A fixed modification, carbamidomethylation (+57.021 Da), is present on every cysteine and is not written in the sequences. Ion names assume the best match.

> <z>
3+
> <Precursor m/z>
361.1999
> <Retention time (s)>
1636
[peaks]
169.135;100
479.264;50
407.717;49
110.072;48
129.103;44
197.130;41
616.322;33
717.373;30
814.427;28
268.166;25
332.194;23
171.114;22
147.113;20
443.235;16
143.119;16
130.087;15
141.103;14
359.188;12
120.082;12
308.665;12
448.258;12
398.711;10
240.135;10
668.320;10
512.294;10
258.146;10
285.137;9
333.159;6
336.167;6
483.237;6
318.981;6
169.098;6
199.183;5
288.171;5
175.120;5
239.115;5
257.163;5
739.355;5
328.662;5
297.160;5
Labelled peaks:
- y1 +K, 147.11
- y3 +GQ, 332.19
- y4 +F, 479.26
- y4²⁺, 240.14
- y5 +H, 616.32
- y5²⁺, 308.67
- y6 +T, 717.37
- y6²⁺, 359.19
- y7 +P, 814.43
- y7²⁺, 407.72
- y8²⁺ +A, 443.24
- b2 +PV, 197.13
- b3 +A, 268.17
- y1-H2O, 129.10
- y1-NH3, 130.09
- y2-H2O, 257.16
- y2-NH3, 258.15
- y7-H2O²⁺, 398.71
- b5-H2O, 448.26
- a2, 169.14
- int. AP-CO, 141.10
- int. VA-CO, 143.12
- int. AP, 169.10
- int. VA, 171.11
- int. TH, 239.12
- int. HF, 285.14
- int. FGQ, 333.16
- int. PTH, 336.17
- int. PTHF, 483.24
- int. PTHFGQ, 668.32
- imm(H), 110.07
- imm(F), 120.08
ID: PVAPTHFGQK
Reliability: 0.99
Modified residues: none | Molecular formula: C50H76N14O13 | Calculated mass: 1080.5716 Da | Share of listed intensity explained: 94% | Source protein: Uracil phosphoribosyltransferase homolog (UPRT, Q96BW1) | Position in protein: 295-304 | Neutral mass: 1080.578 Da | Residues whose order the peaks leave open: P1-V2, G8-Q9

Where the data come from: The sample was obtained from Homo sapiens. Fragmentation mode: HCD.